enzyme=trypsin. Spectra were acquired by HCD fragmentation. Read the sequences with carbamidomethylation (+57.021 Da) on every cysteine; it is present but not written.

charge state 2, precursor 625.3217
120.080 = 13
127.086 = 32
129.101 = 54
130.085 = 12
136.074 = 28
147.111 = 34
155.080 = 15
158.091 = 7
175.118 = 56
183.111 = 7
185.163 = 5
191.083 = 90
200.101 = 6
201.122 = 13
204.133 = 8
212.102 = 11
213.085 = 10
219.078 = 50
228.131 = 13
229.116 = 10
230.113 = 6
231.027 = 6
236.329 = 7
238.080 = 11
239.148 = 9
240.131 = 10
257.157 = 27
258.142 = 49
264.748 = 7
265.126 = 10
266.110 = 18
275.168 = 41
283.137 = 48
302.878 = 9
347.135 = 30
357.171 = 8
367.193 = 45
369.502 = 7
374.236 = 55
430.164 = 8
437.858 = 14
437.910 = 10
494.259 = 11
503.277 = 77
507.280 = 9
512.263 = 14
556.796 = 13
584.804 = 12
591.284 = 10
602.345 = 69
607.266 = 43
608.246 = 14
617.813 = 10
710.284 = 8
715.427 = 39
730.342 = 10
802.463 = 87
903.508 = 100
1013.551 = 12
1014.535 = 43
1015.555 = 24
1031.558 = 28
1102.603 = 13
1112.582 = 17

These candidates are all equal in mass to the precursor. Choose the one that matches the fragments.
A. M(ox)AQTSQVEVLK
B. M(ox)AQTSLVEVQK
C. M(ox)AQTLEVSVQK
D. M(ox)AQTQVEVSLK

M(ox)AQTSLVEVQK, candidate B.

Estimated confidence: 99%
Peak annotations: 147.111 = y1, 275.168 = y2, 374.236 = y3, 503.277 = y4, 602.345 = y5, 715.427 = y6, 802.463 = y7, 903.508 = y8, 1031.558 = y9, 1102.603 = y10, 219.078 = b2, 347.135 = b3, 129.101 = y1-H2O, 130.085 = y1-NH3, 257.157 = y2-H2O, 258.142 = y2-NH3, 1013.551 = y9-H2O, 1014.535 = y9-NH3, 507.280 = y9-H2O²⁺, 155.080 = b2-CH4SO, 283.137 = b3-CH4SO, 730.342 = b7-NH3, 191.083 = a2, 183.111 = internal SL-H2O, 200.101 = internal AQ, 201.122 = internal SL, 212.102 = internal QT-H2O, 228.131 = internal VQ, 229.116 = internal VE, 230.113 = internal QT, 357.171 = internal EVQ